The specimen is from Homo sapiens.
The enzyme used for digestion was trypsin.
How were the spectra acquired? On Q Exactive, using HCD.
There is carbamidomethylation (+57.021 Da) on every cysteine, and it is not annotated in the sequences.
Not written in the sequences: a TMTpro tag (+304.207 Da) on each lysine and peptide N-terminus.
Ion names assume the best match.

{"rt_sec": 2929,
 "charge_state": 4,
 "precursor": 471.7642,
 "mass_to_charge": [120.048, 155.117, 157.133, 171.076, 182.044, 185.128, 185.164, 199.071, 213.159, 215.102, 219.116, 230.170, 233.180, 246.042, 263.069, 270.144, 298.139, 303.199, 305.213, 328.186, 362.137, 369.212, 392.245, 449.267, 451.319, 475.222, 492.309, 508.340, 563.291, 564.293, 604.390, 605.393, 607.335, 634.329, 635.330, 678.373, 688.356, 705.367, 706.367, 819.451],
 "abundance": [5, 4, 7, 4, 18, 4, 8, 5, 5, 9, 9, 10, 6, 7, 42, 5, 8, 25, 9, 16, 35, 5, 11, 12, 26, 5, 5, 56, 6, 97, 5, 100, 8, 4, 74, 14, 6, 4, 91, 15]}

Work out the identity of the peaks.
internal AI-CO 157.133, internal AI 185.128, internal IV-CO 185.164, internal IV 213.159, internal VD 215.102, internal DM[Oxidation] 263.069, y3++ 303.199, tag ion 305.213, internal IVD 328.186, internal VDM[Oxidation] 362.137, b1 392.245, b2 449.267, y1 451.319, internal IVDM[Oxidation] 475.222, y2 508.340, b3 564.293, y3 605.393, a4 607.335, b4 635.330, a5 678.373, b5-H2O 688.356, b5 706.367, b6 819.451

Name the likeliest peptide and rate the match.
SGDAAIVDM[Oxidation]VPGK 0.99

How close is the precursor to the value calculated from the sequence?
Calculated m/z 471.7653 implies an error of -2.3 ppm.

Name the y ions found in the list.
y1, y2 and y3.

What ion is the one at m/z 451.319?
Ion: y1. m/z: 451.319. Corresponds to the last residue (K), charge 1+.